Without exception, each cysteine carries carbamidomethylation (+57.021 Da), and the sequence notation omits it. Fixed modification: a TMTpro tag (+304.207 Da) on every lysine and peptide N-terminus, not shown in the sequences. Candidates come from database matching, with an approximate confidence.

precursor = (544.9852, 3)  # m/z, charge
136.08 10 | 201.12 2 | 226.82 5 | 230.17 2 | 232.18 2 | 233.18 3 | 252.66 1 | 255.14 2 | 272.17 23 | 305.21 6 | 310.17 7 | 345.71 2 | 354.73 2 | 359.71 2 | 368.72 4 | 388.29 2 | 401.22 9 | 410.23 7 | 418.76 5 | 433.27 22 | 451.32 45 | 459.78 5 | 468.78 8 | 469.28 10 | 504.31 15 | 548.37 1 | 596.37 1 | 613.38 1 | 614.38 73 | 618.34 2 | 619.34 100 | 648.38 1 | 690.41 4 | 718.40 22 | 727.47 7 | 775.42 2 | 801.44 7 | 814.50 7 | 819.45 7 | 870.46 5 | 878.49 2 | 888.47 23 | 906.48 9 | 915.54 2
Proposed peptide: QADVTSIYK
Confidence: 99%
PTMs: only the fixed ones
Calculated mass: 1631.9380 Da
Precursor error: -2.6 ppm
Protein match: Uncharacterized protein (Bd2212, Q6ML11)
Position in protein: 388-396
Order not shown by the fragments: none
Fragment ions: b3 = 619.34, y2 = 614.38, y1 = 451.32, b6-H2O = 888.47, b4 = 718.40, b1 = 433.27, b2 = 504.31, imm(Y) = 136.08, b6 = 906.48, b5-H2O = 801.44, y3 = 727.47, y4 = 814.50, b5 = 819.45, intact tag = 305.21, a4 = 690.41, a6 = 878.49, int VT = 201.12, y5 = 915.54, y2-H2O = 596.37

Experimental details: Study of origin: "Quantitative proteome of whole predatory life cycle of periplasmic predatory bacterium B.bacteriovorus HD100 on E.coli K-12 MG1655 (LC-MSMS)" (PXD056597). Source organism: Bdellovibrio bacteriovorus HD100. The sample was digested using trypsin. Data acquired on Orbitrap Fusion Lumos.